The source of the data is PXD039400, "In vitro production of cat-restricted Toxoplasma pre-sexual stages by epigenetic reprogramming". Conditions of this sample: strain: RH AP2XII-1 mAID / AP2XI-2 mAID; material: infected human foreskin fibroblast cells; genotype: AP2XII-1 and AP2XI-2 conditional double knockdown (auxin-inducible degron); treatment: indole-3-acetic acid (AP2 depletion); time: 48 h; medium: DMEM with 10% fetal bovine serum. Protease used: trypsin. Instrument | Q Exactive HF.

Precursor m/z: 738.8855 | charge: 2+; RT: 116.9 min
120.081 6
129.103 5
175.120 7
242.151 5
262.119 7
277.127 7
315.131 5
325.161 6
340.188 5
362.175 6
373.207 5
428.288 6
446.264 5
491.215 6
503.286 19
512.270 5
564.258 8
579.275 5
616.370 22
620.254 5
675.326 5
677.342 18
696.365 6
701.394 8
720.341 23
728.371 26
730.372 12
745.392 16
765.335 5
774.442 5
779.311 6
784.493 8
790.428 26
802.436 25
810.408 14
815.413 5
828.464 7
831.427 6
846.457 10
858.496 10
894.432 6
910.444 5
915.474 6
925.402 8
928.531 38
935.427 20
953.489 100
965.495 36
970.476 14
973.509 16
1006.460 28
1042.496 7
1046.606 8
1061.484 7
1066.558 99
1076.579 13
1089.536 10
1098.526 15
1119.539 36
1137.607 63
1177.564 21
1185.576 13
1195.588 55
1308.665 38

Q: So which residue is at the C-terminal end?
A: That is lysine (K).

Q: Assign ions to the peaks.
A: 446.26: y4+ | 503.29: y5+ +G | 616.37: y6+ +I | 802.44: y8+ +AD | 965.50: y9+ +Y | 1066.56: y10+ +T | 1195.59: y11+ +E | 1308.67: y12+ +L | 512.27: b5+ | 675.33: b6+ +Y | 129.10: y1-H2O+ | 1177.56: y11-H2O+ | 728.37: b7-H2O+ | 730.37: prec-NH3++ | 340.19: int. PLE

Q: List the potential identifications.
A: APLETYADIGGLEK
Confidence in the match: 0.99

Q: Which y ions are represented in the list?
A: y4, y5, y6, y8, y9, y10, y11 and y12.

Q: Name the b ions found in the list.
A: b5 and b6.

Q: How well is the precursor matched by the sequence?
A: Theoretical m/z 738.8827; mass error +3.8 ppm.

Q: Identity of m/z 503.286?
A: The peak at m/z 503.286 comes from y5+, that is, the last 5 residues (GGLEK), charge 1+.